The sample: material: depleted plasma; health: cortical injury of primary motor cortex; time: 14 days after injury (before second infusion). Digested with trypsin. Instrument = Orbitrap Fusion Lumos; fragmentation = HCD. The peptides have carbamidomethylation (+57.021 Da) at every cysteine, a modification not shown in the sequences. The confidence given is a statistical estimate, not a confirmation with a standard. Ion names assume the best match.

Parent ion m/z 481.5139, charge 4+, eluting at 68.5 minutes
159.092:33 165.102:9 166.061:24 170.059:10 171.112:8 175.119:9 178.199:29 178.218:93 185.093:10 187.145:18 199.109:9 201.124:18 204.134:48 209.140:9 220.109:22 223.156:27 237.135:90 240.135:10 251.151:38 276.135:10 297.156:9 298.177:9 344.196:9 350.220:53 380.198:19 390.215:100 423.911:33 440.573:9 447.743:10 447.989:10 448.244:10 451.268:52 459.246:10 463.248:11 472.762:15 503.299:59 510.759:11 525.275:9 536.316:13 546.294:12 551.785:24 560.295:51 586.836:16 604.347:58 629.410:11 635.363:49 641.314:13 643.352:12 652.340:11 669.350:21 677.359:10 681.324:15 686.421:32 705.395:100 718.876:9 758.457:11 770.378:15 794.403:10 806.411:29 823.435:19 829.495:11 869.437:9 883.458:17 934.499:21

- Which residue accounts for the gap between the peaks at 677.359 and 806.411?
  Gap 129.052: glutamate (E), residue mass 129.043.

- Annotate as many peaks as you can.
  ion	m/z
y2 +GK	204.134
y3 +W	390.215
y4 +L	503.299
y5 +T	604.347
y6 +T	705.395
y12+++	459.246
y14+++ +TP	525.275
b2 +VH	237.135
b3 +L	350.220
b4 +T	451.268
b6 +PE	677.359
b7 +E	806.411
b8 +K	934.499
b10++ +NA	560.295
b12+++ +VT	440.573
y6-H2O++	344.196
b10-NH3++	551.785
a2	209.140
int AV	171.112
int TP	199.109
int VT	201.124
int HL-CO	223.156
int HL	251.151
Imm-W	159.092

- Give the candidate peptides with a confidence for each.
  VHLTPEEKNAVTTLWGK
Match probability: 0.99

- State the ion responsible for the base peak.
  The ion y3 gives the peak at m/z 390.215; it corresponds to the last 3 residues (WGK), charge 1+.

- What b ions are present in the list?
  b2, b3, b4, b6, b7, b8, b10 and b12.

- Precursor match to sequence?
  The m/z calculates to 481.5138, so the error is +0.2 ppm.

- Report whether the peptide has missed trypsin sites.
  Cleavage did not occur after K8; the total is 1.